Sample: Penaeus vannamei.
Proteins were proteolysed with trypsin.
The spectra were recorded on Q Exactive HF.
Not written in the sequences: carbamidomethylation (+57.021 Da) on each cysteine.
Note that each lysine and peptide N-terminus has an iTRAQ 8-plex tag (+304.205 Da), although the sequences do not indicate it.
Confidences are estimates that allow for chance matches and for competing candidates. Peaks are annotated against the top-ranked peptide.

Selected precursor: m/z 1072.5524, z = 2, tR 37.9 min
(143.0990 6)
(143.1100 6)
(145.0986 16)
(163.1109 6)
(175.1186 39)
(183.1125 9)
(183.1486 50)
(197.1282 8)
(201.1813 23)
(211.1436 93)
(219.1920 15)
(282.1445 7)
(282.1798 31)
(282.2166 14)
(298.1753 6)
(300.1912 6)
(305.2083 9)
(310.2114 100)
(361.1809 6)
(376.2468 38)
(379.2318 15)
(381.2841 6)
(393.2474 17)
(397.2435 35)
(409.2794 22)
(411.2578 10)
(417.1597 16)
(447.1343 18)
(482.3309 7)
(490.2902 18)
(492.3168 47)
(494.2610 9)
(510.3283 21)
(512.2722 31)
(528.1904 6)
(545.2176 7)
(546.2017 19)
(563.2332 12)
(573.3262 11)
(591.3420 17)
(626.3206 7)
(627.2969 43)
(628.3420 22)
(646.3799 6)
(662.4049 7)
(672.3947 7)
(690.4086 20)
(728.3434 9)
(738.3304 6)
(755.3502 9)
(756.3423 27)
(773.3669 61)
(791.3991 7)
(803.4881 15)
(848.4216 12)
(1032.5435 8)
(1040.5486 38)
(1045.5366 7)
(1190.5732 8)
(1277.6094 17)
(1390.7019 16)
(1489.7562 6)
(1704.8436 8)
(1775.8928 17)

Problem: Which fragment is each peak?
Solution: {"175.1186": "y1", "361.1809": "y3", "628.3420": "y6", "791.3991": "y7", "376.2468": "b1", "490.2902": "b2", "591.3420": "b3", "690.4086": "b4", "803.4881": "b5", "1190.5732": "y12-CH4SO", "1277.6094": "y13-CH4SO", "1489.7562": "y15-CH4SO", "1704.8436": "y17-CH4SO", "573.3262": "b3-H2O", "672.3947": "b4-H2O", "1040.5486": "p-CH4SO++", "305.2083": "intact tag"}

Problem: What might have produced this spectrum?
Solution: ANTVLSGGTTM[+15.9949]YPGIADR
Reliability: 0.95
Next best: none

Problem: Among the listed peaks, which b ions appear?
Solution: b1, b2, b3, b4 and b5.